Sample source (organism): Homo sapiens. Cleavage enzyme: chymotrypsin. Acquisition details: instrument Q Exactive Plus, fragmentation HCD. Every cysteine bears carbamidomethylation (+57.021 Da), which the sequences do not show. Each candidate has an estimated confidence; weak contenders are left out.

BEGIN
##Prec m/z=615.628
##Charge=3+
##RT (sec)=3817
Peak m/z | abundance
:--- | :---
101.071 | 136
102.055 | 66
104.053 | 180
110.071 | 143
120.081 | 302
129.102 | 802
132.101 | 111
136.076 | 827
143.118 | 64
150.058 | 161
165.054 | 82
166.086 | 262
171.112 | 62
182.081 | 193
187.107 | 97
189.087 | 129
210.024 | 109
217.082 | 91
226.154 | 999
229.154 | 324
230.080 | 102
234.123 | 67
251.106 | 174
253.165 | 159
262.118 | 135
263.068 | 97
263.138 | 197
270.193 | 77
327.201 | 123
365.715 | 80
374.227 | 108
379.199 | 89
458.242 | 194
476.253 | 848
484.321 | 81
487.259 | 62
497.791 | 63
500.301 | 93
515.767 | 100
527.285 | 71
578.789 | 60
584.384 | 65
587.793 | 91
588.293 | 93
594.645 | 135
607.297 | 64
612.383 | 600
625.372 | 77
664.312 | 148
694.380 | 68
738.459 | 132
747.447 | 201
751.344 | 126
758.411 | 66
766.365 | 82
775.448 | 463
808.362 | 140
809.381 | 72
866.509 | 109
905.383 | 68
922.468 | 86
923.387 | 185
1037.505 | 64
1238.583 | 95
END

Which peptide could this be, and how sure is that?
IRLTQYM(ox)DGSGMPKTM, 99%

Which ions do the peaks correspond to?
internal-PK at 226.154 | y4 at 476.253 | immonium Y at 136.076 | b5 at 612.383 | b6 at 775.448 | a6 at 747.447 | y4-H2O at 458.242 | y9 at 923.387 | immonium M at 104.053 | y2 at 251.106 | y1 at 150.058 | b2-NH3 at 253.165 | y6 at 664.312 | y8 at 808.362 | immonium Q at 101.071 | y7 at 751.344 | internal-PKT at 327.201 | internal-M(ox)D at 263.068 | b11 at 1238.583 | y3 at 379.199 | b7 at 922.468 | b4 at 484.321 | b2 at 270.193 | y9-H2O at 905.383 | b6-NH3 at 758.411 | a5 at 584.384 | y5 at 607.297 | b8 at 1037.505

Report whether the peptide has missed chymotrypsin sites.
The missed-cleavage count is 2, with no cut after L3 and Y6.

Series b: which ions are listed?
b2, b4, b5, b6, b7, b8 and b11.